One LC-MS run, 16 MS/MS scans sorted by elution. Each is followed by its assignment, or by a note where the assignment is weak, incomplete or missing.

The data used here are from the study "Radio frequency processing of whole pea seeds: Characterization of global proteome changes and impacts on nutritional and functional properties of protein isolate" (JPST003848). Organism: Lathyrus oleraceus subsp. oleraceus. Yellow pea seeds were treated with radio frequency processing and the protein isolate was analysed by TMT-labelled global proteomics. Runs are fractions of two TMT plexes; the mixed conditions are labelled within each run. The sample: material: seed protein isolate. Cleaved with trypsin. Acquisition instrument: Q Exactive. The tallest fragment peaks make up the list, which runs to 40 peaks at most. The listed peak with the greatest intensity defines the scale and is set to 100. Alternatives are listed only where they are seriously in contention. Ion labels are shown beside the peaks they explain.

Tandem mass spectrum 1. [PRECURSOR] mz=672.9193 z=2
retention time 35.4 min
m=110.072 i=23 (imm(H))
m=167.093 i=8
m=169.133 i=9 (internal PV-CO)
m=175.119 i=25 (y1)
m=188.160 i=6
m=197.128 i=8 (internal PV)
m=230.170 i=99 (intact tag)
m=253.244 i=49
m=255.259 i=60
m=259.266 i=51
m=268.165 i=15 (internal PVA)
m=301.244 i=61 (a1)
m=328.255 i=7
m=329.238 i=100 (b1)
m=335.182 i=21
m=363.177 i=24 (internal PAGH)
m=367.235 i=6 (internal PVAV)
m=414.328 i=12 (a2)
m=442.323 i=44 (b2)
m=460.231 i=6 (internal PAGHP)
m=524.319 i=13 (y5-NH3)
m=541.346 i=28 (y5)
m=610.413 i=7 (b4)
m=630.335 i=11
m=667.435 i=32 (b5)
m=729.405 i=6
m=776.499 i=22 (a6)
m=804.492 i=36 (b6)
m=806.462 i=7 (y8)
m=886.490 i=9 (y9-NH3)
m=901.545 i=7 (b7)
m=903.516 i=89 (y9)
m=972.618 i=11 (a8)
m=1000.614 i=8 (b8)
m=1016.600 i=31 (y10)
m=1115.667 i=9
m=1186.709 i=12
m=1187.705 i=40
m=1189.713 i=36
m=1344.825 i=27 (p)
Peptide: [TMT6plex]-VIPAGHPVAVR [99%]
Chemical formula: C59[13C]4H106N17[15N]O14; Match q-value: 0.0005; Cleavage: one end was not made by the enzyme

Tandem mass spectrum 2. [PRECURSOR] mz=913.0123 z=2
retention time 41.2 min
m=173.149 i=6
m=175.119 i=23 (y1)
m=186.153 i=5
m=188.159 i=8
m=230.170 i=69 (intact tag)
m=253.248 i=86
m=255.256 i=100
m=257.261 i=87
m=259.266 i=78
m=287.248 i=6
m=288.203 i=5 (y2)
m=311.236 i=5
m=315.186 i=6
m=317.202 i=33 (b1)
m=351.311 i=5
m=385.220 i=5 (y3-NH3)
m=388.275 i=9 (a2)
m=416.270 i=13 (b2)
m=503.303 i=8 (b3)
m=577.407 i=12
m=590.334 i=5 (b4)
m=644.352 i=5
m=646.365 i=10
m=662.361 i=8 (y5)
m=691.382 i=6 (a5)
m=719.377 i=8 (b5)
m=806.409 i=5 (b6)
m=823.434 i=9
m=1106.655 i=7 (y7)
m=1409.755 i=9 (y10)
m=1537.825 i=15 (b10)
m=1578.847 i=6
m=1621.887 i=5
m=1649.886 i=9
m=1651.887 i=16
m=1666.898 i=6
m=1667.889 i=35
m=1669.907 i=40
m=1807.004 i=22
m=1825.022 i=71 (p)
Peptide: [TMT6plex]-SVSSESK[TMT6plex]P[Oxidation]FNLR [75%]

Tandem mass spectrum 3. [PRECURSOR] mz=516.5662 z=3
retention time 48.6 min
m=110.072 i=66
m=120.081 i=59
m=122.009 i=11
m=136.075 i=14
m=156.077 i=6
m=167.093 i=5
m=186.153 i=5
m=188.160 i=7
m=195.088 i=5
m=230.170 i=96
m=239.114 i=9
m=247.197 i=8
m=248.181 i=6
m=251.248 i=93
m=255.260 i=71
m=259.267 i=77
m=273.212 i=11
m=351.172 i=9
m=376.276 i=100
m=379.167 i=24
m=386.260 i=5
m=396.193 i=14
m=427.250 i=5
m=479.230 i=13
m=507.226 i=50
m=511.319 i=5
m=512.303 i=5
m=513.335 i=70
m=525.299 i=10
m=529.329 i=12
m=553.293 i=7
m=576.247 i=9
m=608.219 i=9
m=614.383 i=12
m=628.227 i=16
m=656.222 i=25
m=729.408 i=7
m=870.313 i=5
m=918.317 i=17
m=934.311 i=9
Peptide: none found

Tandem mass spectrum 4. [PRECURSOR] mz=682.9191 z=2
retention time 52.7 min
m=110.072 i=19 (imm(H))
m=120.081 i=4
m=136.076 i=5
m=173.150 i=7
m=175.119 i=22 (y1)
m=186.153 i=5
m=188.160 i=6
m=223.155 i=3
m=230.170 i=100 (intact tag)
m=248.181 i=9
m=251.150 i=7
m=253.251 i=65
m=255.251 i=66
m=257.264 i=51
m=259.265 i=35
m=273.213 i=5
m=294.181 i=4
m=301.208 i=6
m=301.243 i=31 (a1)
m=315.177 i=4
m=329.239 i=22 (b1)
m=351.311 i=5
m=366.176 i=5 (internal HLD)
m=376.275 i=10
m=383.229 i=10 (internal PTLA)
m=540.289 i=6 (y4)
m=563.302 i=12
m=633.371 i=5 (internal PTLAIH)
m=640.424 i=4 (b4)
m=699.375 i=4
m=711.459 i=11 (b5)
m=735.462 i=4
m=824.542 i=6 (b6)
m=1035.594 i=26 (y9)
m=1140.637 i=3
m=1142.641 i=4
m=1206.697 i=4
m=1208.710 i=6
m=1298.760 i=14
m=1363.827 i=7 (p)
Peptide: [TMT6plex]-VPTLAIHLDR at M+1 [99%]
Chemical formula: C59[13C]4H107N16[15N]O16; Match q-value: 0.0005; Protein's organism: Pisum sativum

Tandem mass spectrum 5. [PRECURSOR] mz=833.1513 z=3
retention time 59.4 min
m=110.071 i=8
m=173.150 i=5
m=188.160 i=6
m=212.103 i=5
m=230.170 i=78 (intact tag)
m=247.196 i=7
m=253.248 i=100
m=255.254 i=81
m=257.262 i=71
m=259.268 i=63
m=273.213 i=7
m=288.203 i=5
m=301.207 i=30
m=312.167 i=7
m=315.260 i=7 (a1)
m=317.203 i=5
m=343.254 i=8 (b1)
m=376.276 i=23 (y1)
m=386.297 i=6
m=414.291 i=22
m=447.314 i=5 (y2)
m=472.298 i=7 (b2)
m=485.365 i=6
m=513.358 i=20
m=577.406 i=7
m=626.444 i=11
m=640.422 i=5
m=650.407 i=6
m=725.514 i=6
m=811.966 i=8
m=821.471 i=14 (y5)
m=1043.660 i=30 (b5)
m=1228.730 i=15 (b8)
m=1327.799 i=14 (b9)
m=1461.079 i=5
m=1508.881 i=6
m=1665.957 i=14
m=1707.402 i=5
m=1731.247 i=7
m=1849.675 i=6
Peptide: [TMT6plex]-LEVK[TMT6plex]N[Deamidated]GGAVTFTPYNAK[TMT6plex] [98%]
Chemical formula: C106[13C]12H188N23[15N]3O32; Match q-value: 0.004

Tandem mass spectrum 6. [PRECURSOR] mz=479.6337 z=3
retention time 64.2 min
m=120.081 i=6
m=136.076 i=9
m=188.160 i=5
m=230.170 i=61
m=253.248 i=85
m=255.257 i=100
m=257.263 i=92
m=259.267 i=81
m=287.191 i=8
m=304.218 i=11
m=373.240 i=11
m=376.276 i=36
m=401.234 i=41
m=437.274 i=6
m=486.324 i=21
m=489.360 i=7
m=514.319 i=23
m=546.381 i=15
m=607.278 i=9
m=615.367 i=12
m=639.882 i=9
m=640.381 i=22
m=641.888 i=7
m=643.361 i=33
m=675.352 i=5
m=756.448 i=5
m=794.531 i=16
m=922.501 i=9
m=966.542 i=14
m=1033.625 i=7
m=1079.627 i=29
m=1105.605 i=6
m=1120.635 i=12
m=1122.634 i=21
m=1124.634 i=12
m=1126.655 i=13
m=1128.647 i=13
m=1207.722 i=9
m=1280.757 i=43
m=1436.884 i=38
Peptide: not identified

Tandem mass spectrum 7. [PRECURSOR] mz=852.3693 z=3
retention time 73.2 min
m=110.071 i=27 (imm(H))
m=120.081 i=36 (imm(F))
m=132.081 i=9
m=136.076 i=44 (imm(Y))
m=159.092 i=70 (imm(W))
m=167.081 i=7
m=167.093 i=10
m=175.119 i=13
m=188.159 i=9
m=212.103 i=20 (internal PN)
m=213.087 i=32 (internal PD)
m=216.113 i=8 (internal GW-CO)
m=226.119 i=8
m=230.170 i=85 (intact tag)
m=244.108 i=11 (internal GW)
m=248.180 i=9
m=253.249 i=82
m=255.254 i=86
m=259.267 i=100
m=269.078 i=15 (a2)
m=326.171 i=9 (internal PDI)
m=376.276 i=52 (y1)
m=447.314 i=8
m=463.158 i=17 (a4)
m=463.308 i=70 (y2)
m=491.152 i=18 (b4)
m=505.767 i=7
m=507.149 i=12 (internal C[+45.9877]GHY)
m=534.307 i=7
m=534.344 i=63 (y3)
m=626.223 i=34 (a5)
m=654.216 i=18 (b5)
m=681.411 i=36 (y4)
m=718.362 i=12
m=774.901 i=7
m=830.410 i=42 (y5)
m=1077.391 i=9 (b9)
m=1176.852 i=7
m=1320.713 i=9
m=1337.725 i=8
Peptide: FC[+45.9877]GHYPNPDIEYGWC[+45.9877]FASK[+229.1629] [90%]

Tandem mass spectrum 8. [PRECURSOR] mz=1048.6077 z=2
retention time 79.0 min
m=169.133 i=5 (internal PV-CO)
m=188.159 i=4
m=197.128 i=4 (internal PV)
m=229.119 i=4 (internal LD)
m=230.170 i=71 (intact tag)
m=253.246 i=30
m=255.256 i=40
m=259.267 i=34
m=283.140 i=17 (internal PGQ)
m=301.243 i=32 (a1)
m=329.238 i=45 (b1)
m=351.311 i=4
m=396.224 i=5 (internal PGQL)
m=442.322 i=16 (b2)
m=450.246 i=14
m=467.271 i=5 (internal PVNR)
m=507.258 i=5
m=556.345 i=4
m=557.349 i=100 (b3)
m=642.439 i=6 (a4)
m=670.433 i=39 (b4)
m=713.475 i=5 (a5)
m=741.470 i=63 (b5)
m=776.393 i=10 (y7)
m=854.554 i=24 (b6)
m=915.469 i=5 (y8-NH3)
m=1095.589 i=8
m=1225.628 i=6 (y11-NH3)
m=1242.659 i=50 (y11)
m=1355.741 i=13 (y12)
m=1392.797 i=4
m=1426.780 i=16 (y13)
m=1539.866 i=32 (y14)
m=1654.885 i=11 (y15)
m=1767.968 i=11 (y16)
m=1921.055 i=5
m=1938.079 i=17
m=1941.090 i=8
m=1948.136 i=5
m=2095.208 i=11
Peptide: [TMT6plex]-VLDLAIPVNRPGQLQSF [45%]; alternatively [TMT6plex]-VLDLAIPVNRPGQIQSF [45%]

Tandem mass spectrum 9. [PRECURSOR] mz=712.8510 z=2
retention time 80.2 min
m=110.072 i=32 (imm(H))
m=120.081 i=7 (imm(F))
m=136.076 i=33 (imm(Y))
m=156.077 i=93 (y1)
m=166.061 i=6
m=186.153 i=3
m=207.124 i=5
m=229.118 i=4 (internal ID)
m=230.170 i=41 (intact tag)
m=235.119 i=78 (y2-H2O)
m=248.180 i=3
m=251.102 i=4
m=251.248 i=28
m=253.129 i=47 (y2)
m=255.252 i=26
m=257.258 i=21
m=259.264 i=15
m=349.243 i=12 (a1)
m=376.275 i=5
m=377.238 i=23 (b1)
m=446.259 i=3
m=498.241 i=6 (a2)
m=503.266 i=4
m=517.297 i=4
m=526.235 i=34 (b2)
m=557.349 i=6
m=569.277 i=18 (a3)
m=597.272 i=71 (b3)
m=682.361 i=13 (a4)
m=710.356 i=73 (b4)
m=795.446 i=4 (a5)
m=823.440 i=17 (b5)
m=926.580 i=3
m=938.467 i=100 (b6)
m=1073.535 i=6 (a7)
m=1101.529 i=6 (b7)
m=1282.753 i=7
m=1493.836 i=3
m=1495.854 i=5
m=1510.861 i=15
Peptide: [+229.1629]-FC[+45.9877]ALIDYAPH [90%]

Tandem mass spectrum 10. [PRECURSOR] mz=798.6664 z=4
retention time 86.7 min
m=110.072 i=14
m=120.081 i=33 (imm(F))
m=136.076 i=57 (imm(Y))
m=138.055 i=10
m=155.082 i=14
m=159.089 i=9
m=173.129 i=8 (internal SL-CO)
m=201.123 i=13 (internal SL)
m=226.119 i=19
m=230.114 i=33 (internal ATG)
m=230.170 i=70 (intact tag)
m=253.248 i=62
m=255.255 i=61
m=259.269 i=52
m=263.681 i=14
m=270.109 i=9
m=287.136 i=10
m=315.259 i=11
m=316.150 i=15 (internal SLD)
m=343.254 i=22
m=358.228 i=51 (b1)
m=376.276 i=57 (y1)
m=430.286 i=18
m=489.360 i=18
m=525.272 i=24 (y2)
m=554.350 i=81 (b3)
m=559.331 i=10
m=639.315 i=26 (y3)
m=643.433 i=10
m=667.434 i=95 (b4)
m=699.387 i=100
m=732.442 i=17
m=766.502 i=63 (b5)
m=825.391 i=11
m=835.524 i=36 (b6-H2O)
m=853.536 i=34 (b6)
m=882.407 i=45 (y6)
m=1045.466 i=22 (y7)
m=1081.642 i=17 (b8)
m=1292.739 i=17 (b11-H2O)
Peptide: [+229.1629]-QPVIVSLDATGLQFYAGGVYGGENC[+45.9877]K[+229.1629] at M+1 [90%]
Protein's organism: Pisum sativum

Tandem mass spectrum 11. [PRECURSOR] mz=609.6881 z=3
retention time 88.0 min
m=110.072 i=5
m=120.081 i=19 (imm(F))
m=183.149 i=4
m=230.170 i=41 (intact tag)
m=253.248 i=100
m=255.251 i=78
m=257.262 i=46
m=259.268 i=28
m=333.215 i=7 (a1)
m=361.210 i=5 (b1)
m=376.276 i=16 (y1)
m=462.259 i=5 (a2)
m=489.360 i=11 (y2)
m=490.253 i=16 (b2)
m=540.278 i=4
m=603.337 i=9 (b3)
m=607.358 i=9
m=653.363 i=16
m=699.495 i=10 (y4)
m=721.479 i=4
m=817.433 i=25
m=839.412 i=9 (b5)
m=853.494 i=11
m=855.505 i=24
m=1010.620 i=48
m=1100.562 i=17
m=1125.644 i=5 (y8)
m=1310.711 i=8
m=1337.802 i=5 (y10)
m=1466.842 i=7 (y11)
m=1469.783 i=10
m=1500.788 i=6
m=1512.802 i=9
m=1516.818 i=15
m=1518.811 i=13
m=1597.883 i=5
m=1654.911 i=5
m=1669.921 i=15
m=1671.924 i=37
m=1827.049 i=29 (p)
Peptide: [TMT6plex]-MELVDAAFPLLK[TMT6plex], carrying a sodium ion in place of a proton (+21.982 Da) at an undetermined site [90%]

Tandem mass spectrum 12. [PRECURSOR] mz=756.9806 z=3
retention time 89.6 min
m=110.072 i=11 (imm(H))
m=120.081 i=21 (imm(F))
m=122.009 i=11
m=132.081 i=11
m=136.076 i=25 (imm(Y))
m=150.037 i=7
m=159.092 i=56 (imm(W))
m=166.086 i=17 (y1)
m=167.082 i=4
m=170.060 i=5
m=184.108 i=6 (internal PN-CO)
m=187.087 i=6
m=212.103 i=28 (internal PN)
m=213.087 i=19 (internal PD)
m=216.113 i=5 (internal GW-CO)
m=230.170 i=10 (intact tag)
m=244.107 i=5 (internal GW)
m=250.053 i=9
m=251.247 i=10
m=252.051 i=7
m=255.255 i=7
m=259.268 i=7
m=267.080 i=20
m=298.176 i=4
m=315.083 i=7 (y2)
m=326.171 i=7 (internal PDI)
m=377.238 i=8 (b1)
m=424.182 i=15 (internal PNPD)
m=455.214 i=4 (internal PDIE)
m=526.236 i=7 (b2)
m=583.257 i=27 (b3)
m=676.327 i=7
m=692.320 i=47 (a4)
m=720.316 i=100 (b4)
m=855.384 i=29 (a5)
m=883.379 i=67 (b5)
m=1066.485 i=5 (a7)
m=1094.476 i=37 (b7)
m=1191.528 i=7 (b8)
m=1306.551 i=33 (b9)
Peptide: [+229.1629]-FC[+45.9877]GHYPNPDIEYGWC[+45.9877]F [90%]

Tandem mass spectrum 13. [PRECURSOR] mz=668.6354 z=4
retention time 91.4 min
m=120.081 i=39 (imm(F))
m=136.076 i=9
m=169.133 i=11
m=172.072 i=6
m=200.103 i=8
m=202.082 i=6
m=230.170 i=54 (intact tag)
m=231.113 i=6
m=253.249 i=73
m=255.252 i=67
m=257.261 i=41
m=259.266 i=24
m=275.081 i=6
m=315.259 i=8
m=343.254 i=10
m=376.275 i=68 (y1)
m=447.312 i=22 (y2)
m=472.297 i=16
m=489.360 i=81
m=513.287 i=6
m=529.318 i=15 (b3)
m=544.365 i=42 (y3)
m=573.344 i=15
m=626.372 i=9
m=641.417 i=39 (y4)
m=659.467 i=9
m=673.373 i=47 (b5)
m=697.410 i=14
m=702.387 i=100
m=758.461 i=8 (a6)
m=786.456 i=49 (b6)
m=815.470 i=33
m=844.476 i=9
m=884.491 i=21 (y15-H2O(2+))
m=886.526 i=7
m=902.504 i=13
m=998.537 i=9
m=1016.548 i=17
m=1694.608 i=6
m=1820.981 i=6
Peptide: [TMT6plex]-ALDSGIVAQAALDVFTVEPPAK[TMT6plex] at M+1 [90%]
Chemical formula: C116[13C]8H202N26[15N]2O36; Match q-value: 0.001; Protein's organism: Pisum sativum

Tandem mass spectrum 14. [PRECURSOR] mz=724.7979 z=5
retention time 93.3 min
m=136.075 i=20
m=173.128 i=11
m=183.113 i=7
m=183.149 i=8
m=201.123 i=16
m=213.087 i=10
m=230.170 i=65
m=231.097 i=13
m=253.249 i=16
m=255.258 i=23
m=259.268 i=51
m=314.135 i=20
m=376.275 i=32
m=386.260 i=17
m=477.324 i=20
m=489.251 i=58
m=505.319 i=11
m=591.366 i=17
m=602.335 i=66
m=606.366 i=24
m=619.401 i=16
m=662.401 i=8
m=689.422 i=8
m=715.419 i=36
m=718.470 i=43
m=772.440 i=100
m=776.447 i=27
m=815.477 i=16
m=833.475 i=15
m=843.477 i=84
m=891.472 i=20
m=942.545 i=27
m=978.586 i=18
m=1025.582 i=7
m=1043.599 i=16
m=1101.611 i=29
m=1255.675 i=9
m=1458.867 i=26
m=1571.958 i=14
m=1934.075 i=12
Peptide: no confident match

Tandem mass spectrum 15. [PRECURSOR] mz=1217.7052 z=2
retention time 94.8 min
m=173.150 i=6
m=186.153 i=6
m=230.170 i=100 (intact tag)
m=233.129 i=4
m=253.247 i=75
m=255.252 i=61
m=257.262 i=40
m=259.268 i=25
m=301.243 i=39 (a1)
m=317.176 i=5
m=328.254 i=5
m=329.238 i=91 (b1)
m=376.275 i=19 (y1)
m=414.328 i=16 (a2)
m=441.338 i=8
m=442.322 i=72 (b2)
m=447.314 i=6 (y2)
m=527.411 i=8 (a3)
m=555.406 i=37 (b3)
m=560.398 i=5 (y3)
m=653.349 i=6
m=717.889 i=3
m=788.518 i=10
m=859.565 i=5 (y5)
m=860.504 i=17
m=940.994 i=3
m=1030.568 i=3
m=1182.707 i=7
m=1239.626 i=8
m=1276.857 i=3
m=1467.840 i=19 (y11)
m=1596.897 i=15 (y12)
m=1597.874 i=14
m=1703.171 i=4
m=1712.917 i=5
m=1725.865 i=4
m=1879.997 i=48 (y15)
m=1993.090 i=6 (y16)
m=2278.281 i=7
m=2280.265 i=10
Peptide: [TMT6plex]-VILPADEGVESTIWLLAK[TMT6plex] with a sodium ion in place of a proton (+21.982 Da); the site is not settled [90%]

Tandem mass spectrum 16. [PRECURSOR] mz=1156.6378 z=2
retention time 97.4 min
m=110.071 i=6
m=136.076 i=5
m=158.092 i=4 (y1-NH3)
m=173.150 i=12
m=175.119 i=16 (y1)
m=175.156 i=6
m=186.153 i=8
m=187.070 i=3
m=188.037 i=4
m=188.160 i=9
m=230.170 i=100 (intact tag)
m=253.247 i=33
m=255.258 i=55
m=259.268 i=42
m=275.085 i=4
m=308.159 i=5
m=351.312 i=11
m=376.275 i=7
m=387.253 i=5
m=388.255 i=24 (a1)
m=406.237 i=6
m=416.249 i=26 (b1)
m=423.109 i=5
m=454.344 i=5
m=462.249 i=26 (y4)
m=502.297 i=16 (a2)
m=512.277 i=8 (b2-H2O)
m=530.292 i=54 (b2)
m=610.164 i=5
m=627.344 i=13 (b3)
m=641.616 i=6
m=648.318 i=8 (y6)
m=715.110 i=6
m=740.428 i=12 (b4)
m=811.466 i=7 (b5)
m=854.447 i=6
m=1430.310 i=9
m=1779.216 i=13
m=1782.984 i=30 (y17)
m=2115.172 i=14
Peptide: [TMT6plex]-WNPLATEIAVVLQGEGMVR [90%]
Chemical formula: C101[13C]4H171N26[15N]O29S; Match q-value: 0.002; Protein's organism: Pisum sativum; Cleavage: one end was not made by the enzyme